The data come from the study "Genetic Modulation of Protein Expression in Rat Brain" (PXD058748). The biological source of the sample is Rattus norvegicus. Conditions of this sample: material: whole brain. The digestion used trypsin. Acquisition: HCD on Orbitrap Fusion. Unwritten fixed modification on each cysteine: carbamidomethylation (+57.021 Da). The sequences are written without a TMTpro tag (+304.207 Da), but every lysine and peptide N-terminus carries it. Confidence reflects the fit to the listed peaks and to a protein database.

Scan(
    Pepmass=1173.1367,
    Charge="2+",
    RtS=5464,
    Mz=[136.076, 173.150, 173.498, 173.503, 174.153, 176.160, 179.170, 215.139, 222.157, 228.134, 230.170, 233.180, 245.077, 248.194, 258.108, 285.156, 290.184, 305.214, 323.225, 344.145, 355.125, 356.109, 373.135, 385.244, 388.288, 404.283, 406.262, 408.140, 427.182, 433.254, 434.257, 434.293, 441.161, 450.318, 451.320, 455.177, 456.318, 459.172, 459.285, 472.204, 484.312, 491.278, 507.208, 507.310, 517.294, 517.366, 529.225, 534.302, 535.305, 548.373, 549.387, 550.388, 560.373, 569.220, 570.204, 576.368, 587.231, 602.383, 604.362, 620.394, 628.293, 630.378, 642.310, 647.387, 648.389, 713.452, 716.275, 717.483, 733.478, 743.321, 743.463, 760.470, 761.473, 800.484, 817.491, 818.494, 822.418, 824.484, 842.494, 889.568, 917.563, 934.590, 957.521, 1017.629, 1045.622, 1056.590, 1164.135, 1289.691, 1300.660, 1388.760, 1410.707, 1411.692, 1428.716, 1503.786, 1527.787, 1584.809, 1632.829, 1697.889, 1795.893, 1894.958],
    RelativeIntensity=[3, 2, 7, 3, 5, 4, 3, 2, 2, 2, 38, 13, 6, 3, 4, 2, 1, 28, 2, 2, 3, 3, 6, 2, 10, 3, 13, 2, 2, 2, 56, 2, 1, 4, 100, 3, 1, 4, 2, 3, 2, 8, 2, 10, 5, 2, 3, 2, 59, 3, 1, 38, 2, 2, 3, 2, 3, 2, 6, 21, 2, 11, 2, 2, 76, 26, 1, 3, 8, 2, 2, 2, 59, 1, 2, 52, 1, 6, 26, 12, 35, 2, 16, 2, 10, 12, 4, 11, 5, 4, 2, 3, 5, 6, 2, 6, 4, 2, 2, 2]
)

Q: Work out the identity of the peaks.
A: 136.076 = Imm-Y; 215.139 = internal TL; 228.134 = internal VQ; 245.077 = internal ED; 258.108 = internal QE; 285.156 = internal GVQ; 305.214 = tag ion; 344.145 = internal EDV; 355.125 = internal QED-18; 373.135 = internal QED; 385.244 = internal TLLG; 406.262 = a1; 408.140 = internal DEY; 434.257 = b1; 434.293 = y1-17; 451.320 = y1; 459.172 = internal EDVD; 472.204 = internal VQED; 507.208 = internal VDEY; 507.310 = a2; 517.294 = b2-18; 535.305 = b2; 550.388 = y2; 620.394 = a3; 630.378 = b3-18; 648.389 = b3; 713.452 = y3; 733.478 = a4; 743.463 = b4-18; 761.473 = b4; 800.484 = b5-18; 818.494 = b5; 824.484 = y4-18; 842.494 = y4; 889.568 = a6; 917.563 = b6; 957.521 = y5; 1017.629 = a7; 1045.622 = b7; 1056.590 = y6; 1164.135 = precursor-18^2; 1289.691 = b9; 1300.660 = y8; 1388.760 = b10; 1410.707 = y9-18; 1411.692 = y9-17; 1428.716 = y9; 1503.786 = b11; 1527.787 = y10; 1584.809 = y11; 1632.829 = b12; 1697.889 = y12; 1795.893 = b13; 1894.958 = b14

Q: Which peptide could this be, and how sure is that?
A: ETLLGVQEDVDEYVK
Match confidence: 99%

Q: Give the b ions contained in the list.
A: b1, b2, b3, b4, b5, b6, b7, b9, b10, b11, b12, b13 and b14.